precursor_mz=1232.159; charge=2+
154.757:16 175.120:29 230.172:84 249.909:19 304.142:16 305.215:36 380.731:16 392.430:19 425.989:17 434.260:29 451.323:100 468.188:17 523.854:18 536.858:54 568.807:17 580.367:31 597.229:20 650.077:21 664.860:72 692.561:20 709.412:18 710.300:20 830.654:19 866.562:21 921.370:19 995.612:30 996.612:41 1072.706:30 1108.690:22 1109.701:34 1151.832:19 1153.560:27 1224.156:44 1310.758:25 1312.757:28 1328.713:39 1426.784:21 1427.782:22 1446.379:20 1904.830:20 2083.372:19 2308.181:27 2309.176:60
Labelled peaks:
451.323 y1
580.367 y2
709.412 y3
1153.560 y7
434.260 b1
866.562 b2
995.612 b3
1108.690 b4
1310.758 b6
305.215 cleaved tag
Ranked matches: {"[TMTpro]-EK[TMTpro]EISDDEAEEEK[TMTpro]": "99%"}
Chemical formula: C86[13C]21H174N18[15N]6O40 | Monoisotopic mass: 2462.2846 Da | Backbone bonds with an ion: 8 of 12 | Protein: Heat shock protein HSP 90-beta (Hsp90ab1, P11499) | Order not shown by the fragments: S5-D6, D7-E10

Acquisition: Sampled organism(s): Mus musculus. Proteolysis: trypsin. Fragmentation by HCD; spectra measured on Orbitrap Exploris 480.